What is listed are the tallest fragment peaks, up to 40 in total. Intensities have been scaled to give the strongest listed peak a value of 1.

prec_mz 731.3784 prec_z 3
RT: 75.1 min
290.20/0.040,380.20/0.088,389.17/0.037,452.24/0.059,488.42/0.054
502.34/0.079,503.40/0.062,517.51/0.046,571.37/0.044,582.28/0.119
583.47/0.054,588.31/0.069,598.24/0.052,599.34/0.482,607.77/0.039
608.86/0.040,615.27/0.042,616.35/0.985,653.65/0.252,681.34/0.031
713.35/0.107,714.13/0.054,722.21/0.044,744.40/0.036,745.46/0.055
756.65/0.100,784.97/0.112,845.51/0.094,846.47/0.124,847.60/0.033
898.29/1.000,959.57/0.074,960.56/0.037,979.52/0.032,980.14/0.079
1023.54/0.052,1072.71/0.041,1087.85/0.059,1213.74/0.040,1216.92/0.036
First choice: FSYPEGPNGVNVLHVPVNRP
Confidence: probable, 90%
Runners-up: n/a
Modified residues: none
Formula: C100H150N28O28
Precursor mass error: -1.9 ppm
Bond coverage: 4 of 19
From protein: cytochrome-c oxidase (coxB, Q1CZF2)
Organism: Myxococcus xanthus
Residues the ladder does not order: F1-S2, P4-E5, G6-V15, P16-P20
Fragment annotation: 380.20 b3-18, 582.28 y5, 583.47 y5 iso1, 599.34 y17(3+), 653.65 y18(3+), 756.65 y14(2+) or b14(2+), 784.97 y15(2+), 845.51 b16-18(2+), 898.29 y17(2+), 979.52 y18(2+)

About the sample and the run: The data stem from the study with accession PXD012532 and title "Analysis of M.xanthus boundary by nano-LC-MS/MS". Derived from Myxococcus xanthus DK 1622. Sample details: strain: DK1622; material: colony cells from interaction zone; medium: CTT agar (1.5%); pairing: wild type with wild type (non-boundary); genotype: wild type. Digest: trypsin. Mass spectrometer LTQ Orbitrap Velos, fragmentation CID. The fragment scans are low resolution (about ±0.5 m/z).